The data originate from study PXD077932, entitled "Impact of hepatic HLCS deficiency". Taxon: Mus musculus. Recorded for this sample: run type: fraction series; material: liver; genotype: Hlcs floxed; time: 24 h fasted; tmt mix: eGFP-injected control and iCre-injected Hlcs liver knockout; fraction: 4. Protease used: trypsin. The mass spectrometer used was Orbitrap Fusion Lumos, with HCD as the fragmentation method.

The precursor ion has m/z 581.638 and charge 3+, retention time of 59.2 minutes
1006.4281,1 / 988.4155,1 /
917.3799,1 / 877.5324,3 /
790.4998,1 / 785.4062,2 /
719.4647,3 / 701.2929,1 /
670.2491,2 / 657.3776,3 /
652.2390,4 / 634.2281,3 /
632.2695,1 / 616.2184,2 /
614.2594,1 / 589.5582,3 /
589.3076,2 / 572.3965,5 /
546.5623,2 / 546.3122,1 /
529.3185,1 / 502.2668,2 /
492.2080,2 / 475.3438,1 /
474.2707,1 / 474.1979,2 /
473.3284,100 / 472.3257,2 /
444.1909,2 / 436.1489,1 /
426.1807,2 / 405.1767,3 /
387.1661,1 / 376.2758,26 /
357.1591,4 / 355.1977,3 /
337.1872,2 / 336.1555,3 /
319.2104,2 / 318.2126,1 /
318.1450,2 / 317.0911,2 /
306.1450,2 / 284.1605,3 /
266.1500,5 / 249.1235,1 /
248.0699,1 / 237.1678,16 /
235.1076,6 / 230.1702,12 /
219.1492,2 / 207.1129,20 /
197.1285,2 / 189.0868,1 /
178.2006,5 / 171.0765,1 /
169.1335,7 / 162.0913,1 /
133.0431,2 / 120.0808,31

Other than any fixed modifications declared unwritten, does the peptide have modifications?
Yes - carbamidomethylation on C6 and a TMT 6/10/11-plex tag on K14.

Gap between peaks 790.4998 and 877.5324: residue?
For a gap of 87.0326, the match is serine (S), with residue mass 87.0320.

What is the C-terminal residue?
Lysine (K).

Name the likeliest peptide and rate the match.
SFTSSC(cam)PVSAFVPK(tmt), probability 0.99

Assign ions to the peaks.
y1 +K(tmt) at 376.2758 | y2 +P at 473.3284 | y2++ at 237.1678 | y3 +V at 572.3965 | y4 +F at 719.4647 | y5 +A at 790.4998 | y6 +S at 877.5324 | b2 +SF at 235.1076 | b3 +T at 336.1555 | b6 +SSC(cam) at 670.2491 | b3-H2O at 318.1450 | b4-H2O at 405.1767 | b5-H2O at 492.2080 | b6-H2O at 652.2390 | b10-H2O at 1006.4281 | a2 at 207.1129 | internal-PV-CO at 169.1335 | internal-TS-H2O at 171.0765 | internal-TS at 189.0868 | internal-PV at 197.1285 | internal-SC(cam) at 248.0699 | internal-FT at 249.1235 | internal-PVS-H2O at 266.1500 | internal-PVS at 284.1605 | internal-SAF at 306.1450 | internal-PVSA at 355.1977 | internal-C(cam)PV at 357.1591 | internal-TSSC(cam) at 436.1489 | internal-SC(cam)PV at 444.1909 | internal-PVSAF at 502.2668 | Imm-F at 120.0808 | Imm-C(cam) at 133.0431 | intact tag at 230.1702

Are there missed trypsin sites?
None present.

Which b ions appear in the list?
b2, b3 and b6.

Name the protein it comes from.
Oxaloacetate tautomerase FAHD1, mitochondrial (Fahd1, Q8R0F8), residues 121 to 134.

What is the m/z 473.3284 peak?
m/z: 473.3284 | Ion: y2 | Description: the last 2 residues (PK), charge 1+